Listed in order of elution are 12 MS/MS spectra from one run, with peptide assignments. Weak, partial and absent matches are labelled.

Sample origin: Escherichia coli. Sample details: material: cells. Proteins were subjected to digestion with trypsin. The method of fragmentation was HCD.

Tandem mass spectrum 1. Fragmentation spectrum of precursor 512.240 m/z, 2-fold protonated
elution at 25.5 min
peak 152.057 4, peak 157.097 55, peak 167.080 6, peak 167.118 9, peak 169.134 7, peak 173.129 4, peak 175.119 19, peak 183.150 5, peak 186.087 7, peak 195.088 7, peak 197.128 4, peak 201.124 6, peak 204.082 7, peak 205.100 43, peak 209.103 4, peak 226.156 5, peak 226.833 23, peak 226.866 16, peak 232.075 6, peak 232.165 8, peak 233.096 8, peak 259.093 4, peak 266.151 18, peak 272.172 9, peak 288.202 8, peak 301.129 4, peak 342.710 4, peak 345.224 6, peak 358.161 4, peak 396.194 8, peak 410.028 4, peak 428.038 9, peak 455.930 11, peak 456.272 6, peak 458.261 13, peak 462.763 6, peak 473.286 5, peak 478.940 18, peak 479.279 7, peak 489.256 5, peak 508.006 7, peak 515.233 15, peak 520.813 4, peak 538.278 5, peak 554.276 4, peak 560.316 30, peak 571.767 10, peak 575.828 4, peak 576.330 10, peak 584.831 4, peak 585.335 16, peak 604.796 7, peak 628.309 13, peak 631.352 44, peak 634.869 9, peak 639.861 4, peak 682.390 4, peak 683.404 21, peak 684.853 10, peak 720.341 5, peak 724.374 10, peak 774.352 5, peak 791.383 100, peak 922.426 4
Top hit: TMC(+57.02)ASQGLR
Match confidence: very high, 99%
Matched intensity: 37%; Bond coverage: 8 of 8; Cleavage: one end was not made by the enzyme
Explained peaks: 175.12 is y1+, 288.20 is y2+, 345.22 is y3+, 473.29 is y4+, 560.32 is y5+, 631.35 is y6+, 791.38 is y7+, 396.19 is y7++, 922.43 is y8+, 233.10 is b2+, 774.35 is y7-NH3+, 205.10 is a2+

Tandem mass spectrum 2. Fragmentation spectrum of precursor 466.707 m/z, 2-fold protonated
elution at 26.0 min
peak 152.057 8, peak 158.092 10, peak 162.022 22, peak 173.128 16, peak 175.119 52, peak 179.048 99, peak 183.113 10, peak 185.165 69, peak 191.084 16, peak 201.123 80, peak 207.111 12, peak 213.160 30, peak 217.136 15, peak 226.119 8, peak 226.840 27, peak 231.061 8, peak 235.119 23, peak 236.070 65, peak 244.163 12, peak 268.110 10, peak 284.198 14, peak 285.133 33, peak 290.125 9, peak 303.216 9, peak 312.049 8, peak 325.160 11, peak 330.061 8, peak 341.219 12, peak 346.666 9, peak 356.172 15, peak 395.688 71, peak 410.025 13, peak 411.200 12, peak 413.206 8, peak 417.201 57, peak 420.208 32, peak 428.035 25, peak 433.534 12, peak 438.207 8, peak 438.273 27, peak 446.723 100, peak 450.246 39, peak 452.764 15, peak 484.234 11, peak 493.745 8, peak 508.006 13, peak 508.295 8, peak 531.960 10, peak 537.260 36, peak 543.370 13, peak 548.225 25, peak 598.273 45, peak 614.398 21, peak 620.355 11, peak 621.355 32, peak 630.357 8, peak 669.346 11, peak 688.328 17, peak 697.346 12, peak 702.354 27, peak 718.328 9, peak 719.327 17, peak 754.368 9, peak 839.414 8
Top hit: FHAGANVGC(+57.02)
Match confidence: very high, 99%
Matched intensity: 20%; Bond coverage: 6 of 8; Cleavage: one end was not made by the enzyme
Explained peaks: 179.05 is y1+, 236.07 is y2+, 285.13 is b2+, 356.17 is b3+, 484.23 is b5+, 598.27 is b6+, 697.35 is b7+, 754.37 is b8+, 669.35 is a7+

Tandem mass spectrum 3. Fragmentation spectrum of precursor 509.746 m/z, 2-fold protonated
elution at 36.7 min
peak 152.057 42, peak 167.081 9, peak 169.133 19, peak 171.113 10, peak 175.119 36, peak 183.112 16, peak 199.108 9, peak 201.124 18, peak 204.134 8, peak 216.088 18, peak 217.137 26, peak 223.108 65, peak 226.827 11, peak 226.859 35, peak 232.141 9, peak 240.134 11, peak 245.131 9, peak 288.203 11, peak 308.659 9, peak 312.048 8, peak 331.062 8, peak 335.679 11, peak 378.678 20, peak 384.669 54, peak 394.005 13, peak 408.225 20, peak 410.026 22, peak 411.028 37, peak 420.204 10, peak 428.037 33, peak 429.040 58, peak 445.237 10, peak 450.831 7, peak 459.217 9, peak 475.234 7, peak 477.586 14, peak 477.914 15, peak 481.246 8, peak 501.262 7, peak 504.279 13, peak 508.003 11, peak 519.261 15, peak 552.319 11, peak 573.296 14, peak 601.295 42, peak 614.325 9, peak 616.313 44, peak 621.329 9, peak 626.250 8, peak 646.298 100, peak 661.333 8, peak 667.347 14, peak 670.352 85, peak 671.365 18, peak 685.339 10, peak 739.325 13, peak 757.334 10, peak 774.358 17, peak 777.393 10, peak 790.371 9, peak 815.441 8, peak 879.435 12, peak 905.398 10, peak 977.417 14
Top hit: IMQPEGMGR
Match confidence: very high, 99%
Matched intensity: 20%; Bond coverage: 6 of 8; Cleavage: one end was not made by the enzyme
Explained peaks: 175.12 is y1+, 232.14 is y2+, 420.20 is y4+, 646.30 is y6+, 774.36 is y7+, 905.40 is y8+, 245.13 is b2+, 757.33 is y7-NH3+, 378.68 is y7-H2O++, 217.14 is a2+

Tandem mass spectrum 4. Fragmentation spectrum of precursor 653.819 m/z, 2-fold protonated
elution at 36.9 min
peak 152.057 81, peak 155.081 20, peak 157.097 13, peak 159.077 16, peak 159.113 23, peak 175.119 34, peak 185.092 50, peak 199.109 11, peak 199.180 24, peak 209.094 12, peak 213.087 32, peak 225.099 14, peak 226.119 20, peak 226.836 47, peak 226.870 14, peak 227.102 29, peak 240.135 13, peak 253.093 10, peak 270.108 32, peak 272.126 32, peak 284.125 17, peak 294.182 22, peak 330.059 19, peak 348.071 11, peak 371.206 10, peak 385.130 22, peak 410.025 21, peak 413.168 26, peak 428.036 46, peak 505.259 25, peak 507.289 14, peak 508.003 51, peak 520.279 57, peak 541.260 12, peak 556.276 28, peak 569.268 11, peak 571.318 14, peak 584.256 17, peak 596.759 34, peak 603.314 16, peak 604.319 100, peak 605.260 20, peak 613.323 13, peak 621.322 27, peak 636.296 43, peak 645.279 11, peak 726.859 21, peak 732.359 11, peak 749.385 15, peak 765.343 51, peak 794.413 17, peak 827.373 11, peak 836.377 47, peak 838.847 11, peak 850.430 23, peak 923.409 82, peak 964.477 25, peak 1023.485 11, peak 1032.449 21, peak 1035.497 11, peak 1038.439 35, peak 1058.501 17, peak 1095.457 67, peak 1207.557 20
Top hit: VGDANTQTPEFK
Match confidence: very high, 99%
Matched intensity: 16%; Bond coverage: 9 of 11; Cleavage: one end was not made by the enzyme
Explained peaks: 294.18 is y2+, 520.28 is y4+, 621.32 is y5+, 749.39 is y6+, 850.43 is y7+, 964.48 is y8+, 1035.50 is y9+, 1207.56 is y11+, 157.10 is b2+, 272.13 is b3+, 603.31 is y5-H2O+, 732.36 is y6-NH3+

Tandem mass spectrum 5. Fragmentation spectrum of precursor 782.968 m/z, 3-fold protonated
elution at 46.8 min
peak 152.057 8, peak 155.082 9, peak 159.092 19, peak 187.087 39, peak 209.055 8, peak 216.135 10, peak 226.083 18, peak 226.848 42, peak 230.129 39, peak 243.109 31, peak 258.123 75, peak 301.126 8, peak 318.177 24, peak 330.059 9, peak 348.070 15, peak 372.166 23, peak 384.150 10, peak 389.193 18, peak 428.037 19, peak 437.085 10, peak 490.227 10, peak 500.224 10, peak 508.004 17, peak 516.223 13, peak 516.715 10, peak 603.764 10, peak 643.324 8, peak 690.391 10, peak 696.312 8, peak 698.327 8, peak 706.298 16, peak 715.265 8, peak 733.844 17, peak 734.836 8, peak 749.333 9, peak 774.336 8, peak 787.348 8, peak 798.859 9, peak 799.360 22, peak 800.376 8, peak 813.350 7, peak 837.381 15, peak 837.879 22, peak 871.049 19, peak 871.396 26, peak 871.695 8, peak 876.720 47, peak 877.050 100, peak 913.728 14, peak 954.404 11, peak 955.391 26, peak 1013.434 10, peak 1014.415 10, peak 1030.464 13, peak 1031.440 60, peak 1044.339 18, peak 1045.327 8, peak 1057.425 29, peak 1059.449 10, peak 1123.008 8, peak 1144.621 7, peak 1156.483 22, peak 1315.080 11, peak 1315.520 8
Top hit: PNGEDGDDEDFVDEDDDGVRH
Match confidence: moderate, 70%
Other possibilities: none of these (very low, 30%)
Explained peaks: 698.33 is y6+, 813.35 is y7+, 1057.43 is y9+, 1156.48 is y10+, 1044.34 is b10+

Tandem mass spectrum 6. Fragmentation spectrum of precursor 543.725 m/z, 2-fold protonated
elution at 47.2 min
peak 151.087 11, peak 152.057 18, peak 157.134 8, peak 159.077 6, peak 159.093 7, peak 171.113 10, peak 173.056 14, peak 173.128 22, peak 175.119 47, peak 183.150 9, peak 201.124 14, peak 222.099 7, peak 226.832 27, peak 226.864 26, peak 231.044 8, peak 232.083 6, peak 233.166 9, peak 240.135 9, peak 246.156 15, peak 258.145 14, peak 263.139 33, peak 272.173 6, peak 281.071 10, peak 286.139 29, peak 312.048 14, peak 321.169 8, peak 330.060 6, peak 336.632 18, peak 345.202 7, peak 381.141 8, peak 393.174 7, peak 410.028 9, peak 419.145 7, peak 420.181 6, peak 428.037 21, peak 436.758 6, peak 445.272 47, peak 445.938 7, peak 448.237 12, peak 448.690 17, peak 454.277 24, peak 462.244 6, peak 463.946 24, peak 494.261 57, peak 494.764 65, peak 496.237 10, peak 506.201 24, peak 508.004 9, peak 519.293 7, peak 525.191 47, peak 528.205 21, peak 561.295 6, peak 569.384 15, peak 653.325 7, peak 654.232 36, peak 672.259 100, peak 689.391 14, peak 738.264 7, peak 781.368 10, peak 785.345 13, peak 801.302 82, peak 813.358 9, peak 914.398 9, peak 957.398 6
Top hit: DGLFC(+305.07)AR
Match confidence: high, 90%
Matched intensity: 20%; Bond coverage: 5 of 6
Explained peaks: 175.12 is y1+, 246.16 is y2+, 654.23 is y3+, 801.30 is y4+, 173.06 is b2+, 286.14 is b3+, 258.15 is a3+

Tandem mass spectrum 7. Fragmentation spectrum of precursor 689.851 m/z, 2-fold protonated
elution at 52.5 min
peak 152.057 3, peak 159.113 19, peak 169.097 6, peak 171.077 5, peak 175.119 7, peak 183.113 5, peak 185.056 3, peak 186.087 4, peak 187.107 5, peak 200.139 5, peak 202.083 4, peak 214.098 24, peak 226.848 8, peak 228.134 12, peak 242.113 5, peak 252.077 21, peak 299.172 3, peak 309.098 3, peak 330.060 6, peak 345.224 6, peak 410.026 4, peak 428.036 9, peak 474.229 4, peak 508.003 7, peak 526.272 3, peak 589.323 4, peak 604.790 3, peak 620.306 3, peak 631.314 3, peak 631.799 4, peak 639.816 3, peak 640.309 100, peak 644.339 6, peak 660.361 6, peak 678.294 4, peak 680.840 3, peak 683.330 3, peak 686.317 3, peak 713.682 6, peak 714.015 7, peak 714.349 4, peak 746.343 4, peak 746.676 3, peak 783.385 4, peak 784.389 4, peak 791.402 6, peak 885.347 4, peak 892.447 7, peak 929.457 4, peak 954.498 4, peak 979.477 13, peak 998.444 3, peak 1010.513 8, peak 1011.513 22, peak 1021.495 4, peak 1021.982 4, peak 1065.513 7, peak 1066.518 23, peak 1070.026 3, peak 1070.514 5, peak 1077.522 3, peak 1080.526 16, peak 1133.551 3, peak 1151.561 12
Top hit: GAVATSTMAAEEIK
Match confidence: very high, 99%
Matched intensity: 18%; Bond coverage: 7 of 13; Cleavage: one end was not made by the enzyme
Explained peaks: 589.32 is y5+, 660.36 is y6+, 791.40 is y7+, 892.45 is y8+, 979.48 is y9+, 1080.53 is y10+, 1151.56 is y11+, 228.13 is b3+, 299.17 is b4+, 1133.55 is y11-H2O+, 200.14 is a3+, 680.84 is parent-H2O++

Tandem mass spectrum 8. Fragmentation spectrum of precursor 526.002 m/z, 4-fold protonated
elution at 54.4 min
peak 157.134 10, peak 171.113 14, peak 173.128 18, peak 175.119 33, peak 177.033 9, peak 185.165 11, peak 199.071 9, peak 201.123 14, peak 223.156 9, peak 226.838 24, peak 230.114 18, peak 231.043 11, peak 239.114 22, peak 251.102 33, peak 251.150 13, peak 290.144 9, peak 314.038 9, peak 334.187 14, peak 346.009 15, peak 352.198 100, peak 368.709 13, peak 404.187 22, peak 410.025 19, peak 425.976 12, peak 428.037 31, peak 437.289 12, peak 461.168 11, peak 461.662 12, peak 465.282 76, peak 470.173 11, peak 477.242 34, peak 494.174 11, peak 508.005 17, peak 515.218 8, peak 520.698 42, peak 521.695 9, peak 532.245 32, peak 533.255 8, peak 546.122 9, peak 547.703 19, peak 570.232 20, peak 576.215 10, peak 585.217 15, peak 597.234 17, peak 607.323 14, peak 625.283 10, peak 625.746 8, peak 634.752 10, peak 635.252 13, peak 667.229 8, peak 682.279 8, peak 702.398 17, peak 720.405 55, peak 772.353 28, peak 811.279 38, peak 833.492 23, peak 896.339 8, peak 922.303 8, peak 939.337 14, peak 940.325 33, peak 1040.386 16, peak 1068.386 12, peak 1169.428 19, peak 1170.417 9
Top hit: ITHIPTGIVTQC(+305.07)QNDR
Match confidence: high, 90%
Matched intensity: 54%; Bond coverage: 11 of 15
Explained peaks: 175.12 is y1+, 290.14 is y2+, 404.19 is y3+, 532.25 is y4+, 940.33 is y5+, 1068.39 is y6+, 1169.43 is y7+, 585.22 is y7++, 634.75 is y8++, 352.20 is b3+, 465.28 is b4+, 720.41 is b7+, 833.49 is b8+, 515.22 is y4-NH3+, 922.30 is y5-H2O+, 461.66 is y5-H2O++, 576.22 is y7-H2O++, 625.75 is y8-H2O++, 682.28 is y9-H2O++, 334.19 is b3-H2O+, 702.40 is b7-H2O+, 437.29 is a4+, 171.11 is int(GI), 173.13 is int(VT-CO), 201.12 is int(VT), 223.16 is int(HI-CO), 230.11 is int(TQ), 239.11 is int(TH), 251.15 is int(HI), 635.25 is y8++ 13C

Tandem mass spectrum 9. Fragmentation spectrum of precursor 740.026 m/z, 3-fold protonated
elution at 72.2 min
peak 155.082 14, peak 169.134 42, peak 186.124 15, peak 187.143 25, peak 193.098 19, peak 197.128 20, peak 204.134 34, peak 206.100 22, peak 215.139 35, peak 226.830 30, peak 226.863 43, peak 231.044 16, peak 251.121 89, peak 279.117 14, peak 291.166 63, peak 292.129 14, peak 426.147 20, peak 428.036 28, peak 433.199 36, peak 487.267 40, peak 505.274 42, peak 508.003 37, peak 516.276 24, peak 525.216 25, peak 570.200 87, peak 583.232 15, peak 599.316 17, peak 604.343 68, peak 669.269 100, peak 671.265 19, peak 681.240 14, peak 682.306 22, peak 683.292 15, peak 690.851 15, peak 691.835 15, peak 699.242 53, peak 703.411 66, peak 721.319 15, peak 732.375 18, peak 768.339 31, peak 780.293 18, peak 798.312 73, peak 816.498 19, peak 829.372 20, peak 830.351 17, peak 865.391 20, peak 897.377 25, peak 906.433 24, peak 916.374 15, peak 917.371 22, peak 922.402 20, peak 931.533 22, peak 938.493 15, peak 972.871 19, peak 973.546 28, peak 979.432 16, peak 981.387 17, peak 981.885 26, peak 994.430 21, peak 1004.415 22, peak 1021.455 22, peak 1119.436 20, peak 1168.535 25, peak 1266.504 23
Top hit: MNHAEVFSENQDIVVATTGR
Match confidence: high, 90%
Matched intensity: 17%; Bond coverage: 8 of 19; Cleavage: one end was not made by the enzyme
Explained peaks: 505.27 is y5+, 604.34 is y6+, 703.41 is y7+, 816.50 is y8+, 931.53 is y9+, 583.23 is b5+, 682.31 is b6+, 829.37 is b7+, 487.27 is y5-H2O+

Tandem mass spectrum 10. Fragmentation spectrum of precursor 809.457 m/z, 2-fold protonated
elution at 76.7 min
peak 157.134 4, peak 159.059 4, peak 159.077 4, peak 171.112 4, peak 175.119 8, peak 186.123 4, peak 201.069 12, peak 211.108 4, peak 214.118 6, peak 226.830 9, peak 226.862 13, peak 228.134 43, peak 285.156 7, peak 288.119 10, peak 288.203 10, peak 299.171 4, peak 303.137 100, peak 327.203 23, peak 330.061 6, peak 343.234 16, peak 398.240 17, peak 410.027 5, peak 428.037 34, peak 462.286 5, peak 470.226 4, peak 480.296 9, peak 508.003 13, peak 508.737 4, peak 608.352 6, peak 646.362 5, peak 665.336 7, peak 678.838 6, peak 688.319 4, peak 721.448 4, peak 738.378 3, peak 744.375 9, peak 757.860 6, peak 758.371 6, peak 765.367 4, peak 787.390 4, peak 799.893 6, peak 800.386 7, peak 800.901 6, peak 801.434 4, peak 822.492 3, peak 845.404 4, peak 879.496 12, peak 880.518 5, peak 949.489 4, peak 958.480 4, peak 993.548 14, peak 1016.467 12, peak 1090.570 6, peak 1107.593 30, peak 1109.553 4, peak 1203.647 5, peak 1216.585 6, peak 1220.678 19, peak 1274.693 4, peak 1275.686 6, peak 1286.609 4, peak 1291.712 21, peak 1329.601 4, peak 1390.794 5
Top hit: INVALNNGTLQHPVK
Match confidence: very high, 99%
Matched intensity: 41%; Bond coverage: 10 of 14; Cleavage: one end was not made by the enzyme
Explained peaks: 343.23 is y3+, 480.30 is y4+, 608.35 is y5+, 822.49 is y7+, 879.50 is y8+, 993.55 is y9+, 1107.59 is y10+, 1220.68 is y11+, 1291.71 is y12+, 646.36 is y12++, 1390.79 is y13+, 228.13 is b2+, 327.20 is b3+, 398.24 is b4+, 1275.69 is b12+, 462.29 is y4-H2O+, 1090.57 is y10-NH3+, 1203.65 is y11-NH3+, 1274.69 is y12-NH3+, 211.11 is b2-NH3+, 285.16 is int(NVA), 299.17 is int(ALN)

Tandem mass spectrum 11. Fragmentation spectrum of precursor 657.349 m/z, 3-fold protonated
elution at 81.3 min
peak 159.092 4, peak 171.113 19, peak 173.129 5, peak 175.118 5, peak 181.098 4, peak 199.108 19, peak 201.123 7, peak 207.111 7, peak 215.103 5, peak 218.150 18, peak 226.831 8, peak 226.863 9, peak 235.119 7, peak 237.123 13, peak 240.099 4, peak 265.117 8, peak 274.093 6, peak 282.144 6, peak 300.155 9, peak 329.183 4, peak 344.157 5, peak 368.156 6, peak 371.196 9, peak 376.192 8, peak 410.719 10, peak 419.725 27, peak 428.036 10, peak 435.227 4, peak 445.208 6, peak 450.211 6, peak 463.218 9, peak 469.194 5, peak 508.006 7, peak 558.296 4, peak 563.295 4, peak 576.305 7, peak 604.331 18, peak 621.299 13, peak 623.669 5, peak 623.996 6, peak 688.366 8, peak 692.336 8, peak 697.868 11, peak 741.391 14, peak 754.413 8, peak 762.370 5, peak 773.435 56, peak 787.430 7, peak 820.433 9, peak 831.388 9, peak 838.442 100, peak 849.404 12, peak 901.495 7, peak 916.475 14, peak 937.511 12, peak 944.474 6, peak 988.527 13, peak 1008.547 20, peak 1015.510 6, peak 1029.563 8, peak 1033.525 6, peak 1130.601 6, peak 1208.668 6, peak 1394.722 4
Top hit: TPTYLGESIAVPHGTVEAK
Match confidence: very high, 99%
Matched intensity: 65%; Bond coverage: 12 of 18; Cleavage: one end was not made by the enzyme
Explained peaks: 218.15 is y2+, 604.33 is y6+, 741.39 is y7+, 371.20 is y7++, 838.44 is y8+, 419.73 is y8++, 937.51 is y9+, 1008.55 is y10+, 1208.67 is y12+, 1394.72 is y14+, 697.87 is y14++, 754.41 is y15++, 199.11 is b2+, 300.16 is b3+, 463.22 is b4+, 576.31 is b5+, 762.37 is b7+, 849.40 is b8+, 1033.53 is b10+, 201.12 is y2-NH3+, 329.18 is y3-H2O+, 820.43 is y8-H2O+, 410.72 is y8-H2O++, 181.10 is b2-H2O+, 282.14 is b3-H2O+, 445.21 is b4-H2O+, 558.30 is b5-H2O+, 831.39 is b8-H2O+, 944.47 is b9-H2O+, 1015.51 is b10-H2O+, 171.11 is a2+, 435.23 is a4+, 235.12 is int(PH), 237.12 is int(TY-CO), 265.12 is int(TY), 621.30 is int(PHGTVE)

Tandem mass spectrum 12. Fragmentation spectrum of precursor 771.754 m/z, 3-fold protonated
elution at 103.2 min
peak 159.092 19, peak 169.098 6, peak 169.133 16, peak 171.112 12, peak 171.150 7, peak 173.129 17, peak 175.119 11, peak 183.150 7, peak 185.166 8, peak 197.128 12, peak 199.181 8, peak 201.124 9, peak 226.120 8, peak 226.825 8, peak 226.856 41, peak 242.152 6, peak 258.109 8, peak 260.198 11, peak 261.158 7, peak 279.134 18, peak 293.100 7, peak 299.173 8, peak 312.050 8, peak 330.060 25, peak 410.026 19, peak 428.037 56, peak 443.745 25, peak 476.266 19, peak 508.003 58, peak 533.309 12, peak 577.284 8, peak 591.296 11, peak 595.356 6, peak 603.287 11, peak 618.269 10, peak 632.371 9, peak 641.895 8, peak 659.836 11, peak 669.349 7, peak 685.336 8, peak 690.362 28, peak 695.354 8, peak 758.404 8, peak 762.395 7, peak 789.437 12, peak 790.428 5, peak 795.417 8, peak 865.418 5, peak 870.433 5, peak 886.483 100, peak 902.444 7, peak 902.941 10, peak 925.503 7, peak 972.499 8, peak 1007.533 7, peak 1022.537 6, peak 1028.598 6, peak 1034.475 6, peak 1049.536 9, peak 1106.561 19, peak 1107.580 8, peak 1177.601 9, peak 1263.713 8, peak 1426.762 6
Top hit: GIQEQLKAGPLAGYPVVDMGIR via the M+1 peak
Match confidence: very high, 99%
Matched intensity: 37%; Bond coverage: 14 of 21
Explained peaks: 175.12 is y1+, 476.27 is y4+, 591.30 is y5+, 690.36 is y6+, 789.44 is y7+, 886.48 is y8+, 443.75 is y8++, 1049.54 is y9+, 1106.56 is y10+, 1177.60 is y11+, 758.40 is y15++, 1007.53 is y19++, 171.11 is b2+, 299.17 is b3+, 669.35 is b6+, 925.50 is b9+, 1263.71 is b13+, 1426.76 is b14+, 226.12 is int(AGP), 242.15 is int(LAG)